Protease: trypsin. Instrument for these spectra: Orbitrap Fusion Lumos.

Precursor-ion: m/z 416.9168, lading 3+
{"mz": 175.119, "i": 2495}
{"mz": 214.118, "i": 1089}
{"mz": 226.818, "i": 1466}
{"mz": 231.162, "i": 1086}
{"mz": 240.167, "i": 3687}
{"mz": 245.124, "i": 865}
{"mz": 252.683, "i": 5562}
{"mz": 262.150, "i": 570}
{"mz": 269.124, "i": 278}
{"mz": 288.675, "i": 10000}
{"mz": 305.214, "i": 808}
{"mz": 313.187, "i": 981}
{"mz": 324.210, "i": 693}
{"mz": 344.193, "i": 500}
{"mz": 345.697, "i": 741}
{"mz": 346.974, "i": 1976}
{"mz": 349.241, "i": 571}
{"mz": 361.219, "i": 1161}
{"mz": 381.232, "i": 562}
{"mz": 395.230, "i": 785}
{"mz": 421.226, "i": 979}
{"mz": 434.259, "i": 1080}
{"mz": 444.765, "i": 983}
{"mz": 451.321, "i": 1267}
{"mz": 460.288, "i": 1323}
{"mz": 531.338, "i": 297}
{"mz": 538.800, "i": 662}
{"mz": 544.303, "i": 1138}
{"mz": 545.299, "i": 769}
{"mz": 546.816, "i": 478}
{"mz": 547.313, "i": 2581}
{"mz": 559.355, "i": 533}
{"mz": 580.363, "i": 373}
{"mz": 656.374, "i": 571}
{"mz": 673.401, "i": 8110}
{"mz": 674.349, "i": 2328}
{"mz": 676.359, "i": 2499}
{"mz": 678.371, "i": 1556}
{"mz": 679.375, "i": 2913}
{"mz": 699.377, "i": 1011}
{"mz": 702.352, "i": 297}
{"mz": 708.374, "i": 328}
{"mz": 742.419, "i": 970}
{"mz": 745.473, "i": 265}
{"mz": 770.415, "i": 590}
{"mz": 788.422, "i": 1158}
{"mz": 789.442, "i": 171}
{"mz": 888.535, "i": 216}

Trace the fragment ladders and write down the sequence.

The precursor m/z of 416.9168 at charge 3+ translates to a neutral mass of 1247.729 Da.

y ions: C-terminus first, starting mass water plus a proton (19.018):
y1 175.119: +156.101 = R
y2 262.150: +87.031 = S
y3 361.219: +99.069 = V
y4 460.288: +99.069 = V
y5 559.355: +99.067 = V
y6 673.401: +114.046 = N
y7 788.422: +115.021 = possibly D
Step from the final y ion to the whole peptide (MH+): 460.31 = R with the terminal +304.21

Together the steps give [TMTpro]-R<gap 115.021>NVVVSR, with each open stretch written as its mass.

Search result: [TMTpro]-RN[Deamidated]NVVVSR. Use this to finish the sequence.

N[Deamidated] weighs 115.027, for the gap of 115.021.
Its calculated mass is 1247.727 Da, and the precursor gives 1247.729.

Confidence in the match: 99%
Matched peaks:
  175.12 y1 +R
  262.15 y2 +S
  361.22 y3 +V
  460.29 y4 +V
  559.36 y5 +V
  673.40 y6 +N
  788.42 y7 +N[Deamidated]
  231.16 b1++ +[TMTpro]-R
  288.68 b2++ +N[Deamidated]
  345.70 b3++ +N
  395.23 b4++ +V
  444.77 b5++ +V
  245.12 y2-NH3
  344.19 y3-NH3
  656.37 y6-NH3
  770.42 y7-H2O
  214.12 internal NV
  313.19 internal NVV
  305.21 cleaved tag